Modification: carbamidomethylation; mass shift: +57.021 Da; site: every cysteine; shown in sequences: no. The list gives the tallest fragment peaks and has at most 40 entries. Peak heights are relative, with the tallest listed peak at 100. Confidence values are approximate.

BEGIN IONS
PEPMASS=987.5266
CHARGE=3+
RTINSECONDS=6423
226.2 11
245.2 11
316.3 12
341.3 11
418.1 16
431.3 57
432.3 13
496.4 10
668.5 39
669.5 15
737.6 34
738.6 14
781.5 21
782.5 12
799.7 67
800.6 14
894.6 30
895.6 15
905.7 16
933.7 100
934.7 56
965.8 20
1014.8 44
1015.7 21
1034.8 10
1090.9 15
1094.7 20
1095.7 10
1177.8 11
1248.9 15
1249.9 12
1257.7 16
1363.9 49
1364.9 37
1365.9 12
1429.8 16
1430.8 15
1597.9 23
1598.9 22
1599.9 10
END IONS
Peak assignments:
496.4 → y3+ +WYK
668.5 → y5+ +GD
781.5 → y6+ +I
894.6 → y7+ +L
1094.7 → y9+ +TV
1257.7 → y10+ +Y
1429.8 → y12+ +GD
1597.9 → y14+ +PA
799.7 → y14++
1014.8 → y18++
737.6 → b7+
418.1 → b8++ +P
933.7 → b9+ +V
1177.8 → b11+ +PF
1248.9 → b12+ +A
1363.9 → b13+ +D
1090.9 → b21++
905.7 → a9+
669.5 → y5+ 13C
738.6 → b7+ 13C
782.5 → y6+ 13C
895.6 → y7+ 13C
934.7 → b9+ 13C
1095.7 → y9+ 13C
1249.9 → b12+ 13C
1364.9 → b13+ 13C
1430.8 → y12+ 13C
1598.9 → y14+ 13C
Rank 1: ILSRPGIPVPFADPAGDYTVLIGDWYK
Estimated probability: 99%
Modified residues: none; Elemental formula: C141H210N32O38; Theoretical neutral mass: 2959.5484 Da; Error: +3.2 ppm; Share of listed intensity explained: 79%

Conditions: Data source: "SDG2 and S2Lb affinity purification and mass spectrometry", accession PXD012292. organism=Arabidopsis thaliana. Experimental condition: material: seedlings; time: 10 days old. The digestion used trypsin. Recorded on Orbitrap Fusion. Fragments were measured at unit resolution, so match them within 0.5 m/z.